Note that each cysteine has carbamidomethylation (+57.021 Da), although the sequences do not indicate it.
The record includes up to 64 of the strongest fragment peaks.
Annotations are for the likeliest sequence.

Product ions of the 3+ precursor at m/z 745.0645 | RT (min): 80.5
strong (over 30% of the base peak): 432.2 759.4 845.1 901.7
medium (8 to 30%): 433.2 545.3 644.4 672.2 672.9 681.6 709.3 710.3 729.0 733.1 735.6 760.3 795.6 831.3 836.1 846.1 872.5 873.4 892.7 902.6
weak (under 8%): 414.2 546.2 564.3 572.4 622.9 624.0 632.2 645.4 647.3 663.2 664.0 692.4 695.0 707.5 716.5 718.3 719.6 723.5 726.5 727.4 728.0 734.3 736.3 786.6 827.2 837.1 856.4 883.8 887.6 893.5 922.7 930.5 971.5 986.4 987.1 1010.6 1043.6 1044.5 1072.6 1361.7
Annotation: 432.2 -> y4, 545.3 -> y5, 644.4 -> y6, 759.4 -> y7, 872.5 -> y8, 971.5 -> y9, 1072.6 -> y10, 1361.7 -> b13, 681.6 -> b13^2, 795.6 -> b15^2, 845.1 -> b16^2, 901.7 -> b17^2, 414.2 -> y4-H2O, 672.2 -> b13-H2O^2, 836.1 -> b16-H2O^2, 729.0 -> b14-H2O^2 or y14-H2O^2, 433.2 -> y4 iso1, 546.2 -> y5 iso1, 645.4 -> y6 iso1, 760.3 -> y7 iso1, 873.4 -> y8 iso1
Potential peptides: {"VDTESNISTTLTVLDVLPSTK": "fairly high"}
Chemical formula: C96H165N23O37; Theoretical neutral mass: 2232.1737 Da; Precursor mass error: -0.9 ppm; Intensity explained: 62%; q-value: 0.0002; Precursor neutral mass: 2232.172 Da; Order taken from the database: V1-L11, P18-K21

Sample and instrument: The sample was digested using trypsin. Tandem mass spectra were obtained by CID. Fragments were measured at unit resolution, so match them within 0.5 m/z.